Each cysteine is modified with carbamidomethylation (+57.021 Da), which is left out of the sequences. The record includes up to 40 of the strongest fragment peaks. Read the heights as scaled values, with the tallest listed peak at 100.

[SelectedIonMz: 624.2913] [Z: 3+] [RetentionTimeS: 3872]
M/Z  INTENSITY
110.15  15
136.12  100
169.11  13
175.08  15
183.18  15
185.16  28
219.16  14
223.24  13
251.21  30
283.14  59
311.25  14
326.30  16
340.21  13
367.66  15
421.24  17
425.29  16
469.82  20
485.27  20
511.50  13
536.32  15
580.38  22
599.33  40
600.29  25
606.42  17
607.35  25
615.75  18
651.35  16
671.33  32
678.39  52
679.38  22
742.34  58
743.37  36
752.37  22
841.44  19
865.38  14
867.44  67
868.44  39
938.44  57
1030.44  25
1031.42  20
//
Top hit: HLISEATDYVAADYM(ox)R
Match probability: 99%
Monoisotopic mass: 1869.8567 Da
Precursor error: -2.5 ppm
Intensity explained: 54%
Bond coverage: 10 of 15
Neutral mass: 1869.852 Da
Stretches of unproven order: H1-L2, I3-E5, D8-Y9, Y14-M15
Peak identities: 136.12 -> imm(Y); 867.44 -> b8 or y15²⁺; 742.34 -> y6; 743.37 -> y6 isotope; 671.33 -> y5; 251.21 -> b2; 1030.44 -> b9; 600.29 -> y4; 580.38 -> b5; 752.37 -> b7; 485.27 -> y3; 1031.42 -> b9 isotope; 841.44 -> y7; 421.24 -> y7²⁺; 326.30 -> b6²⁺; 651.35 -> b6; 425.29 -> b8-H2O²⁺; 175.08 -> y1; 110.15 -> imm(H); 223.24 -> a2

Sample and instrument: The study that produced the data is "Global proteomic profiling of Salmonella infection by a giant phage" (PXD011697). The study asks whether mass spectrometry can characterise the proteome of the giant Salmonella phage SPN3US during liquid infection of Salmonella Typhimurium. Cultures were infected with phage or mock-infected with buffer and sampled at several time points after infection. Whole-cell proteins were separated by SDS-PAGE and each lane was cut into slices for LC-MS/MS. Experimental condition: organism: Salmonella enterica serovar Typhimurium; material: cells; medium: M9CA medium with glucose. The protease used was trypsin. The mass spectrometer was Orbitrap Fusion Lumos. Fragment m/z values are accurate only to about 0.5.